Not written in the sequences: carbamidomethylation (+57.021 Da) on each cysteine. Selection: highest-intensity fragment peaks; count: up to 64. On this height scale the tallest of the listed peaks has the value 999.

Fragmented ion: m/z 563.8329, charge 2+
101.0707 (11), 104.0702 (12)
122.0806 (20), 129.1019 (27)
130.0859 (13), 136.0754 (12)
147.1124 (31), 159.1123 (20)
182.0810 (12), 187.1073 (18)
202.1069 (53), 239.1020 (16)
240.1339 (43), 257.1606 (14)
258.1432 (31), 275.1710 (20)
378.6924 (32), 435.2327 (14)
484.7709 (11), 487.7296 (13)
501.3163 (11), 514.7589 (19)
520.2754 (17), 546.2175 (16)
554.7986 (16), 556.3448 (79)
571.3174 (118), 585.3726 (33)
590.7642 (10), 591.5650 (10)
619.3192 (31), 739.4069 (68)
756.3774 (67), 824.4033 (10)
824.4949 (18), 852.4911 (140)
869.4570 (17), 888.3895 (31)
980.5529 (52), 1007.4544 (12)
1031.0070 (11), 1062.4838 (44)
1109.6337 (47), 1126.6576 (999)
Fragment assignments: imm. Q (101.0707), y1-18 (129.1019), y1-17 (130.0859), y1 (147.1124), a2 (159.1123), b2 (187.1073), y2-18 (257.1606), y2-17 (258.1432), y2 (275.1710), y5 (556.3448), b5 (571.3174), b7 (739.4069), a8 (824.4949), b8 (852.4911), b9 (980.5529), prec (1126.6576)
First choice: SVLRDPALQK
Reliability: confident, 99%
Formula: C49H87N15O15
Monoisotopic mass: 1125.6506 Da
Intensity explained: 72%
Bond coverage: 5 of 9
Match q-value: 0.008
Organism: Homo sapiens
Order taken from the database: S1-V2, L3-D5, P6-A7

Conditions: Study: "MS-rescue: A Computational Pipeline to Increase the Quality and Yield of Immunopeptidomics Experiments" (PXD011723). Sampled organism(s): Homo sapiens. These are peptides measured without any protease digest. Spectrometer: Orbitrap Fusion Lumos.